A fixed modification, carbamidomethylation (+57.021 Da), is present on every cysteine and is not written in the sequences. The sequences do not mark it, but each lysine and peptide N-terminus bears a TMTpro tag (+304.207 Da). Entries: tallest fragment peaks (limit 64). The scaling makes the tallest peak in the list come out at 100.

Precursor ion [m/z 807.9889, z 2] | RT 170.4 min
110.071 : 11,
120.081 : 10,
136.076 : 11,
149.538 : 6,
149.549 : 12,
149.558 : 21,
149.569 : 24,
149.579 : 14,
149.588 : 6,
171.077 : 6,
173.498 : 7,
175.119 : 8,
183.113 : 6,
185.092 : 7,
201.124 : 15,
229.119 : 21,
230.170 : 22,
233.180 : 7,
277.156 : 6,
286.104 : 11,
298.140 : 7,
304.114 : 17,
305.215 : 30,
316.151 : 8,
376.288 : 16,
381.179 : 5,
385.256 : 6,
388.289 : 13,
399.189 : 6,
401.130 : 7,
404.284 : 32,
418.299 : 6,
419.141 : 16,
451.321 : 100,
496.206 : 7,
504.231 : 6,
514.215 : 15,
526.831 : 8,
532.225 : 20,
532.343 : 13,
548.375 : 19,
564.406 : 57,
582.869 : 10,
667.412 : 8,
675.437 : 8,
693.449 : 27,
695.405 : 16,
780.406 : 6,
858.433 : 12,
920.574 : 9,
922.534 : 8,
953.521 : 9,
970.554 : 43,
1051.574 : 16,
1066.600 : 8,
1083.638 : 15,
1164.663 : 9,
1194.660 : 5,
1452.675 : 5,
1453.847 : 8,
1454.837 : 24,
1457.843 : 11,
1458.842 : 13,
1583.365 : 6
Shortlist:
1. VQYLNEIK: near certain, 99%
PTMs: only the fixed ones
Molecular formula: C62[13C]14H125N13[15N]4O20
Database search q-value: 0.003
Protein match: Elongation factor 2 (Eef2, P58252)
Protein's organism: Mus musculus
Observed mass: 1613.963 Da
Peptide ends: one end was not made by the enzyme
Order taken from the database: L4-N5
What each peak is: 136.08: imm Y, 305.22: tag ion, 376.29: a1, 404.28: b1, 451.32: y1, 532.34: b2, 564.41: y2, 667.41: a3, 675.44: y3-H2O, 693.45: y3, 695.41: b3, 920.57: y5, 922.53: b5, 1051.57: b6, 1083.64: y6, 1164.66: b7

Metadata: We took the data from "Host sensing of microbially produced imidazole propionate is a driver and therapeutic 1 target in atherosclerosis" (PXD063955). Species of origin: Mus musculus. Proteolysis: trypsin. How were the spectra acquired? On Orbitrap Fusion, using HCD.